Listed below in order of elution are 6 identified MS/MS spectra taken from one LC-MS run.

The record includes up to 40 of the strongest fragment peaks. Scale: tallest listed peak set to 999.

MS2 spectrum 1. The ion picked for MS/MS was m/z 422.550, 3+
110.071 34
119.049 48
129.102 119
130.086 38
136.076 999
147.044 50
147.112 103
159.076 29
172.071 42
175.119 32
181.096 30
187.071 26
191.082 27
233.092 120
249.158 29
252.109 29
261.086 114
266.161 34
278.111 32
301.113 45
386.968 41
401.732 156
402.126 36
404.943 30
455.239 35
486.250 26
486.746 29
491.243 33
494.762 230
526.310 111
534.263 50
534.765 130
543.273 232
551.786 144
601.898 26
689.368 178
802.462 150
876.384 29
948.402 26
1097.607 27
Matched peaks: [(147.112, "y(1)"), (526.310, "y(4)"), (689.368, "y(5)"), (802.462, "y(6)"), (401.732, "y(6)^2+"), (494.762, "y(8)^2+"), (551.786, "y(9)^2+"), (278.111, "b(2)"), (129.102, "y(1)-18"), (130.086, "y(1)-17"), (486.250, "y(8)-17^2+"), (543.273, "y(9)-17^2+"), (261.086, "b(2)-17"), (159.076, "int(GE-28)"), (172.071, "int(NG)"), (187.071, "int(GE)"), (252.109, "int(NH)"), (266.161, "int(HK)"), (301.113, "int(NGE)"), (110.071, "immonium H"), (136.076, "immonium Y")]
Proposed peptides:
1) YNGEIYNHKK	high, 90%
Mods: none | Monoisotopic mass: 1264.6200 Da | Protein: Asparagine synthetase [glutamine-hydrolyzing] (ASNS, P08243) | Species: Homo sapiens

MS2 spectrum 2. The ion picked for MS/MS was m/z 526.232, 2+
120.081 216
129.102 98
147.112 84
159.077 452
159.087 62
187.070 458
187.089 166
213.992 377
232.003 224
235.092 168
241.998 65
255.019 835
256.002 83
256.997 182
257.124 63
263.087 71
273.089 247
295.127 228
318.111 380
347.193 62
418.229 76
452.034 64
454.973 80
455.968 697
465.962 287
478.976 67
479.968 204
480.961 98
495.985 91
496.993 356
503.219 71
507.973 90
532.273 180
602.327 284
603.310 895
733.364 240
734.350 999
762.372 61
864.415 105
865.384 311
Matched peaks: [(147.112, "y(1)"), (347.193, "y(3)"), (418.229, "y(4)"), (532.273, "y(5)"), (603.310, "y(6)"), (734.350, "y(7)"), (865.384, "y(8)"), (187.070, "b(2)"), (318.111, "b(3)"), (129.102, "y(1)-18"), (159.077, "a(2)"), (257.124, "int(ANA)")]
Proposed peptides:
1) DAMMANAAQ[Deamidated]K	very high, 98%
Mods: deamidation on Q9 | Monoisotopic mass: 1050.4474 Da | Protein: Asparagine synthetase [glutamine-hydrolyzing] (ASNS, P08243) | Species: Homo sapiens

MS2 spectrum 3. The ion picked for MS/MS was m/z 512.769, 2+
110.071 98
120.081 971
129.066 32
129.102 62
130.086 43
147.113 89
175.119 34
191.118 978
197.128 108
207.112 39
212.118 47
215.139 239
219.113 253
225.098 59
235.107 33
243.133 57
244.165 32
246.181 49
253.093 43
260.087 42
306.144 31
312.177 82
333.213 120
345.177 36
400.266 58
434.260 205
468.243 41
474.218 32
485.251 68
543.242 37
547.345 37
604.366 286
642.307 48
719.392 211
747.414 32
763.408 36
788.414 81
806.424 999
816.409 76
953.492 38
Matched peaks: [(147.113, "y(1)"), (246.181, "y(2)"), (333.213, "y(3)"), (434.260, "y(4)"), (547.345, "y(5)"), (604.366, "y(6)"), (719.392, "y(7)"), (806.424, "y(8)"), (953.492, "y(9)"), (219.113, "b(2)"), (306.144, "b(3)"), (129.102, "y(1)-18"), (130.086, "y(1)-17"), (788.414, "y(8)-18"), (468.243, "y(9)-18^2+"), (191.118, "a(2)"), (197.128, "int(IT-18)"), (207.112, "int(FS-28)"), (215.139, "int(IT)"), (235.107, "int(FS)"), (260.087, "int(SDG)"), (120.081, "immonium F")]
Proposed peptides:
1) AFSDGITSVK	very high, 99%
Mods: none | Monoisotopic mass: 1023.5237 Da | Protein: Asparagine synthetase [glutamine-hydrolyzing] (ASNS, P08243) | Species: Homo sapiens

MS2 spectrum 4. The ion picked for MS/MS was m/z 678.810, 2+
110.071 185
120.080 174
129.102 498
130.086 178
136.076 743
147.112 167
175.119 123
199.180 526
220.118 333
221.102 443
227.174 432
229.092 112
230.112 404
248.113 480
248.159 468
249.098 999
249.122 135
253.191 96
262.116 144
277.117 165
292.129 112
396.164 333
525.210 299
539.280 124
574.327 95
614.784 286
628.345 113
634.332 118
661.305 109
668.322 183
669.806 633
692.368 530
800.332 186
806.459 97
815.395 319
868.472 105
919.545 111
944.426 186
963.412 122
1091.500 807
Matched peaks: [(147.112, "y(1)"), (248.159, "y(2)"), (539.280, "y(4)"), (668.322, "y(5)"), (815.395, "y(6)"), (944.426, "y(7)"), (1091.500, "y(8)"), (614.784, "y(9)^2+"), (129.102, "y(1)-18"), (130.086, "y(1)-17"), (248.113, "b(2)-18"), (249.098, "b(2)-17"), (396.164, "b(3)-17"), (525.210, "b(4)-17"), (800.332, "b(6)-18"), (669.806, "precursor-18^2+"), (230.112, "int(QT)"), (249.122, "int(FE-28)"), (277.117, "int(FE)"), (292.129, "int(YQ)"), (110.071, "immonium H"), (120.080, "immonium F"), (136.076, "immonium Y")]
Proposed peptides:
1) QHFEFEYQTK	high, 90%
Mods: none | Monoisotopic mass: 1355.6146 Da | Protein: Asparagine synthetase [glutamine-hydrolyzing] (ASNS, P08243) | Species: Homo sapiens

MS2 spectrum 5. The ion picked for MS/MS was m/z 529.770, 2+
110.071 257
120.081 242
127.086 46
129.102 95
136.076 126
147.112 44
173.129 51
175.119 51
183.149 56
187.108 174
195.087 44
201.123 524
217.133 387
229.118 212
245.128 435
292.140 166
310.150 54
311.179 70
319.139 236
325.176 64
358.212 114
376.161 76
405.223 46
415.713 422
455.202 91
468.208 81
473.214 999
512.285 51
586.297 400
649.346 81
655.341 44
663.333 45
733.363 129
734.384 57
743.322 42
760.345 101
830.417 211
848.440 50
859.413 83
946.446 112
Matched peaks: [(319.139, "y(2)"), (376.161, "y(3)"), (473.214, "y(4)"), (586.297, "y(5)"), (733.363, "y(6)"), (830.417, "y(7)"), (415.713, "y(7)^2+"), (229.118, "b(2)"), (455.202, "y(4)-18"), (201.123, "a(2)"), (195.087, "int(GH)"), (217.133, "int(PF-28)"), (245.128, "int(PF)"), (292.140, "int(PGH)"), (358.212, "int(PFL)"), (405.223, "int(LPGH)"), (512.285, "int(PFLPG)"), (649.346, "int(PFLPGH)"), (110.071, "immonium H"), (120.081, "immonium F"), (136.076, "immonium Y")]
Proposed peptides:
1) VEPFLPGHY	very high, 99%
Mods: none | Monoisotopic mass: 1057.5233 Da | Protein: Asparagine synthetase [glutamine-hydrolyzing] (ASNS, P08243) | Species: Homo sapiens

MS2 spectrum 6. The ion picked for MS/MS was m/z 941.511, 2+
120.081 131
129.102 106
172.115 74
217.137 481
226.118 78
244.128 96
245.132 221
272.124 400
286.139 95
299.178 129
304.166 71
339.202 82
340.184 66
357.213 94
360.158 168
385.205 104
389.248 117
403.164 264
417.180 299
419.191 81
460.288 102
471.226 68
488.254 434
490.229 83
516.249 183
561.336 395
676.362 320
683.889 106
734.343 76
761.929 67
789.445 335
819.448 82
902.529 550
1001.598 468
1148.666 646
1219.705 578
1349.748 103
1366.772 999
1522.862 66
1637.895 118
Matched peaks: [(389.248, "y(3)"), (460.288, "y(4)"), (561.336, "y(5)"), (676.362, "y(6)"), (789.445, "y(7)"), (902.529, "y(8)"), (1001.598, "y(9)"), (1148.666, "y(10)"), (1219.705, "y(11)"), (1366.772, "y(12)"), (683.889, "y(12)^2+"), (1522.862, "y(14)"), (761.929, "y(14)^2+"), (1637.895, "y(15)"), (819.448, "y(15)^2+"), (245.132, "b(2)"), (360.158, "b(3)"), (417.180, "b(4)"), (516.249, "b(5)"), (129.102, "y(1)-18"), (1349.748, "y(12)-17"), (217.137, "a(2)"), (488.254, "a(5)"), (272.124, "int(DGV)"), (286.139, "int(LDG)"), (304.166, "int(GVF)"), (385.205, "int(LDGV)"), (419.191, "int(DGVF)"), (120.081, "immonium F")]
Proposed peptides:
1) MLDGVFAFVLLDTANKK	very high, 99%
Mods: none | Monoisotopic mass: 1881.0070 Da | Protein: Asparagine synthetase [glutamine-hydrolyzing] (ASNS, P08243) | Species: Homo sapiens

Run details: Material from Homo sapiens was analysed. Fragmentation used: HCD.